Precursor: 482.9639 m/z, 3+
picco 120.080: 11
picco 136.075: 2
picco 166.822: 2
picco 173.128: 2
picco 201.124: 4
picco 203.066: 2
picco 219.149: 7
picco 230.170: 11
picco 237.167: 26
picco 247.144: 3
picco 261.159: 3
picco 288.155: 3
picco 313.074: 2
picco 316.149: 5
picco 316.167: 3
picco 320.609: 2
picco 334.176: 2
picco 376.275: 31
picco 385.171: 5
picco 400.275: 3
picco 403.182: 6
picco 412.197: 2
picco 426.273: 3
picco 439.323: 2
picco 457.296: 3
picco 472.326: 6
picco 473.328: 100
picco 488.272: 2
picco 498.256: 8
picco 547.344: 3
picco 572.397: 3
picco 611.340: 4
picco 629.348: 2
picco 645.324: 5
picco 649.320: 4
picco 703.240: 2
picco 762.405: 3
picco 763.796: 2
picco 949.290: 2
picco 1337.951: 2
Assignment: FVSISDLLVPK(tmt)
Confidence: very high, 99%
Modifications: a TMT 6/10/11-plex tag on K11
Elemental formula: C66[13C]4H116N13[15N]O18
Calculated monoisotopic mass: 1445.8697 Da
Error: +0.1 ppm
Protein match: Rab GDP dissociation inhibitor (GDI2, A0ABI7Y7N5)
Residues whose order the peaks leave open: F1-V2, I4-S5
Peak assignments: 376.275 [y1], 473.328 [y2], 237.167 [y2²⁺], 572.397 [y3], 457.296 [y6²⁺], 247.144 [b2], 334.176 [b3], 649.320 [b6], 762.405 [b7], 316.167 [b3-H2O], 219.149 [a2], 173.128 [internal SI-CO], 201.124 [internal SI], 203.066 [internal SD], 288.155 [internal SIS], 316.149 [internal ISD], 403.182 [internal SISD], 120.080 [imm. F], 230.170 [whole tag]

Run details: This sample is of Felis catus origin. Sample details: material: kidney medulla. Protease for the digest: trypsin. The instrument in this experiment was Orbitrap Fusion Lumos.